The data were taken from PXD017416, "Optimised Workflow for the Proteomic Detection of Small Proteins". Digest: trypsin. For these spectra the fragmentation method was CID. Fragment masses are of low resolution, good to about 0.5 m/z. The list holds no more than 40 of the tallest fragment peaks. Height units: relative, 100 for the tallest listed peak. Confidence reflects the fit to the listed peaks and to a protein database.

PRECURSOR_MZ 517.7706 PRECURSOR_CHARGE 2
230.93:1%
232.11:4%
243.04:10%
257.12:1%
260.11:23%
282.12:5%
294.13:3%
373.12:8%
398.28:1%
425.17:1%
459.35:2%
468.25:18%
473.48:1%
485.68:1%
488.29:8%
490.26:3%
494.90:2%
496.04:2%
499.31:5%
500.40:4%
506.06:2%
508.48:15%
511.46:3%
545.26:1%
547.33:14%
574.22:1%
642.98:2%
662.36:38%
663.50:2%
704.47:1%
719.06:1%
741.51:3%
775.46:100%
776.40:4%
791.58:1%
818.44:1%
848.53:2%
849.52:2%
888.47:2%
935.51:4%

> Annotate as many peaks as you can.
294.13 y2; 490.26 y4; 547.33 y5; 662.36 y6; 775.46 y7; 935.51 y8; 468.25 y8++; 260.11 b2; 373.12 b3; 488.29 b4; 545.26 b5; 741.51 b7; 888.47 b8; 459.35 y8-H2O++; 243.04 b2-NH3; 232.11 a2; 508.48 parent-H2O++; 663.50 y6 M+1; 776.40 y7 M+1

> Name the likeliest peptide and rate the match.
#1 VC(+57.02)LDGPVFK [firm, 99%]

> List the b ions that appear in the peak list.
b2, b3, b4, b5, b7 and b8.

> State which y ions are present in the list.
y2, y4, y5, y6, y7 and y8.

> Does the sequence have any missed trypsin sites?
The peptide contains none.